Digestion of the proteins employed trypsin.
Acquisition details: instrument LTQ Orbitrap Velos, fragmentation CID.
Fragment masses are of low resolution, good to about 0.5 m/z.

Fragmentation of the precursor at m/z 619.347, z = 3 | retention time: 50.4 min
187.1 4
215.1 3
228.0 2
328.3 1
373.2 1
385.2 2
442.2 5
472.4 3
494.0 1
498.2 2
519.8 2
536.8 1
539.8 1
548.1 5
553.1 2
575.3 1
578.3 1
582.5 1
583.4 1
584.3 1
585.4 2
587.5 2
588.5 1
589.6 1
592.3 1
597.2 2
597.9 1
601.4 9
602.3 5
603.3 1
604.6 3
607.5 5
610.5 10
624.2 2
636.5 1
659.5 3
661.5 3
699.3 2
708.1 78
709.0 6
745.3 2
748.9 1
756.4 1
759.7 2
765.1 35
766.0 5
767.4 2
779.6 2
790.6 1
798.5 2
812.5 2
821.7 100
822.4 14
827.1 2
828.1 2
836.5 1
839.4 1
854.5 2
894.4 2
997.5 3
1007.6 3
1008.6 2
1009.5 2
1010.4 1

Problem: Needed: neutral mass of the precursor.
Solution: Neutral mass: 1855.019 Da; formula: (m/z − 1.00728) × 3.

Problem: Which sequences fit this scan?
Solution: TILNPAPAHEINPDLLK - almost certain

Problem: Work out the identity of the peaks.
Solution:
- y6, 699.3
- y12^2, 659.5
- y13^2, 708.1
- y13^3, 472.4
- y14^2, 765.1
- y15^2, 821.7
- y15^3, 548.1
- b2, 215.1
- b4, 442.2
- b6, 610.5

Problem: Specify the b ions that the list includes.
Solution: b2, b4 and b6.